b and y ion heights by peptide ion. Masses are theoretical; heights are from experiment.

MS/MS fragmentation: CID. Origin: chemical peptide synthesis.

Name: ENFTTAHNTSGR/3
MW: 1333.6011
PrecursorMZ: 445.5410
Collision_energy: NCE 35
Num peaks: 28
160.090 1 y3^2
175.119 1 y1
210.614 1 y4^2
232.140 3 y2
244.093 2 b2
267.635 1 y5^2
319.172 5 y3
336.165 7 y6^2
371.683 39 y7^2
391.161 1 b3
401.180 6 b7^2
420.220 1 y4
422.207 100 y8^2
458.201 1 b8^2
472.731 54 y9^2
492.209 2 b4
508.725 1 b9^2
534.263 4 y5
546.265 29 y10^2
580.752 1 b11^2
593.257 1 b5
603.286 2 y11^2
664.294 1 b6
671.322 1 y6
742.359 1 y7
801.353 2 b7
843.407 1 y8
1016.443 1 b9

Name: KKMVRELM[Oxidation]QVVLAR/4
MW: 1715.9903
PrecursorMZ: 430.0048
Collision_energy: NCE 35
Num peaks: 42
129.102 5 b2^2
130.084 1 b3^3
163.107 1 b4^3
175.119 8 y1
180.124 1 y3^2
215.141 1 b5^3
229.658 6 y4^2
244.157 1 b4^2
246.156 7 y2
257.197 2 b2
258.155 1 b6^3
279.192 3 y5^2
322.207 3 b5^2
343.221 8 y6^2
344.861 16 b8^3
359.240 45 y3
386.729 5 b6^2
387.547 20 b9^3
388.238 10 b3
416.739 15 y7^2
420.570 100 b10^3
443.271 4 b7^2
453.593 32 b11^3
458.309 76 y4
473.281 2 y8^2
487.306 4 b4
491.288 9 b12^3
514.967 4 b13^3
516.788 11 b8^2
530.306 9 y13^3
557.377 5 y5
580.818 29 b9^2
630.352 35 b10^2
643.407 1 b5
665.387 1 y11^2
679.886 6 b11^2
685.436 2 y6
736.428 1 b12^2
771.947 1 b13^2
772.450 1 b6
885.534 1 b7
1074.598 1 y9

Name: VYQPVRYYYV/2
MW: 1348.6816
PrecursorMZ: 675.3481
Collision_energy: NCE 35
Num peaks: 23
263.139 8 b2
281.150 17 y2
372.214 1 b6^2
382.192 1 y5^2
391.198 18 b3
444.213 2 y3
480.253 1 y7^2
488.250 1 b4
535.277 37 b8^2
544.282 15 y8^2
587.319 7 b5
607.276 8 y4
616.809 100 b9^2
625.814 3 y9^2
743.420 6 b6
763.377 9 y5
862.446 1 y6
906.483 6 b7
959.499 70 y7
1069.547 39 b8
1087.557 9 y8
1232.610 5 b9
1250.620 1 y9

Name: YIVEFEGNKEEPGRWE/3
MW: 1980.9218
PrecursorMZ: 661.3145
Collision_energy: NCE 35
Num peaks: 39
274.135 1 y4^2
277.155 14 b2
322.661 23 y5^2
334.140 1 y2
376.223 4 b3
387.182 1 y6^2
451.704 1 y7^2
490.241 1 y3
505.266 4 b4
515.751 2 y8^2
540.772 3 b9^2
547.262 6 y4
572.773 1 y9^2
601.283 7 y10^2
605.293 11 b10^2
644.315 40 y5
652.334 4 b5
665.805 1 y11^2
669.814 12 b11^2
718.341 3 b12^2
739.339 27 y12^2
746.851 1 b13^2
773.358 8 y6
781.377 4 b6
803.860 22 y13^2
824.902 3 b14^2
838.398 2 b7
853.394 100 y14^2
902.400 3 y7
909.936 3 y15^2
917.942 5 b15^2
952.441 1 b8
1030.495 1 y8
1080.536 3 b9
1144.538 1 y9
1201.560 1 y10
1209.579 3 b10
1330.602 1 y11
1338.621 6 b11

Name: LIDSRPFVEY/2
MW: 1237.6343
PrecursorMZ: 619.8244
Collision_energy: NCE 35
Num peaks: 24
182.081 5 y1
227.175 9 b2
293.171 24 b5^2
311.124 7 y2
342.202 4 b3
410.192 3 y3
415.232 1 b7^2
429.234 1 b4
449.227 1 y7^2
464.766 3 b8^2
506.740 2 y8^2
529.287 100 b9^2
557.261 1 y4
563.282 5 y9^2
585.336 31 b5
654.313 25 y5
682.388 1 b6
810.414 2 y6
829.457 8 b7
897.446 6 y7
928.525 41 b8
1012.473 37 y8
1057.568 26 b9
1125.557 1 y9

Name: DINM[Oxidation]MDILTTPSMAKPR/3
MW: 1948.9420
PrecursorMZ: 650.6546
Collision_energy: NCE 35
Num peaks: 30
229.118 12 b2
236.156 1 y4^2
272.172 2 y2
343.161 7 b3
345.192 1 y6^2
393.718 17 y7^2
400.267 10 y3
444.242 8 y8^2
471.304 2 y4
490.197 13 b4
494.766 21 y9^2
551.308 25 y10^2
602.344 2 y5
607.850 19 y11^2
621.237 10 b5
665.363 58 y12^2
689.376 3 y6
730.884 100 y13^2
736.264 3 b6
786.429 12 y7
804.401 53 y14^2
839.896 2 b15^2
849.348 4 b7
887.477 2 y8
962.432 4 b8
988.524 2 y9
1063.480 1 b9
1101.609 2 y10
1164.527 1 b10
1214.693 1 y11

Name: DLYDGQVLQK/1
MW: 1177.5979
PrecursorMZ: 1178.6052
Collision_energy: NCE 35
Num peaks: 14
388.255 12 y3
392.182 3 b3
487.324 21 y4
507.209 5 b4
564.230 3 b5
615.382 4 y5
672.404 100 y6
692.289 25 b6
787.431 24 y7
791.357 57 b7
904.441 31 b8
950.494 23 y8
1032.500 15 b9
1063.578 57 y9

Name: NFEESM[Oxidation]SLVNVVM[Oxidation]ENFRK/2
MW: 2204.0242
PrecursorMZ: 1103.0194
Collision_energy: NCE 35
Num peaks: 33
391.161 2 b3
450.282 8 y3
520.204 2 b4
564.325 23 y4
607.236 4 b5
626.329 1 y10^2
682.871 1 y11^2
693.368 16 y5
726.387 4 y12^2
799.905 2 y13^2
840.403 51 y6
841.303 7 b7
843.421 26 y14^2
907.942 32 y15^2
939.472 64 y7
954.387 15 b8
972.464 22 y16^2
1045.998 16 y17^2
1053.456 55 b9
1152.583 100 y9
1167.499 7 b10
1251.651 50 y10
1266.567 27 b11
1364.735 14 y11
1365.635 11 b12
1451.767 27 y12
1512.671 4 b13
1598.803 6 y13
1641.714 1 b14
1755.756 2 b15
1814.878 6 y15
1902.825 1 b16
1943.920 1 y16

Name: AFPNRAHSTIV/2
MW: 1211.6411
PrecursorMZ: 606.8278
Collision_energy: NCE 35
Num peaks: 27
219.113 3 b2
231.170 3 y2
314.177 1 y6^2
316.166 1 b3
329.177 1 b6^2
332.218 1 y3
392.227 1 y7^2
397.706 3 b7^2
419.250 3 y4
430.208 6 b4
441.222 5 b8^2
449.249 1 y8^2
491.746 24 b9^2
497.775 100 y9^2
548.288 67 b10^2
556.309 5 y5
571.309 13 y10^2
586.310 2 b5
627.346 1 y6
657.347 5 b6
783.447 1 y7
794.406 14 b7
881.438 4 b8
897.490 1 y8
982.485 1 b9
994.543 15 y9
1095.569 1 b10

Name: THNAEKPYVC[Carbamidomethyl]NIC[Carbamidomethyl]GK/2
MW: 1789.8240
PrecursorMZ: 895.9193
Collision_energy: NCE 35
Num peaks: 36
353.157 6 b3
364.165 11 y3
424.194 9 b4
471.227 1 b8^2
477.249 3 y4
507.231 1 y8^2
553.237 31 b5
591.292 6 y5
600.777 1 b10^2
619.805 2 y10^2
657.798 1 b11^2
681.331 18 b6
684.326 1 y11^2
714.340 5 b12^2
719.844 1 y12^2
751.323 19 y6
776.866 37 y13^2
778.384 8 b7
794.356 7 b13^2
822.867 4 b14^2
845.395 8 y14^2
850.391 16 y7
941.448 4 b8
1013.454 4 y8
1040.516 15 b9
1110.507 100 y9
1200.547 5 b10
1238.602 25 y10
1314.590 4 b11
1367.645 10 y11
1427.674 13 b12
1438.682 10 y12
1552.725 9 y13
1587.704 1 b13
1644.726 1 b14
1689.784 1 y14

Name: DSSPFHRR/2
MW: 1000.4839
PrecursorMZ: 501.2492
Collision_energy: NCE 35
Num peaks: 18
175.119 3 y1
203.066 1 b2
290.098 1 b3
308.177 1 y4^2
331.220 1 y2
336.143 1 b6^2
356.704 4 y5^2
387.151 1 b4
400.220 4 y6^2
414.193 1 b7^2
443.736 100 y7^2
534.219 1 b5
615.347 1 y4
671.278 1 b6
712.400 1 y5
799.432 1 y6
827.379 3 b7
886.464 1 y7

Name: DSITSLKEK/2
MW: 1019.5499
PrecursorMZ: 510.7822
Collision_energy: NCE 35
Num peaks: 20
147.113 1 y1
203.066 5 b2
259.171 1 y4^2
276.155 5 y2
316.150 4 b3
353.211 5 y6^2
373.208 1 b7^2
404.250 7 y3
409.753 32 y7^2
417.198 10 b4
453.269 41 y8^2
504.230 1 b5
517.334 5 y4
604.366 40 y5
617.314 2 b6
705.414 100 y6
745.409 1 b7
818.498 13 y7
874.452 9 b8
905.530 1 y8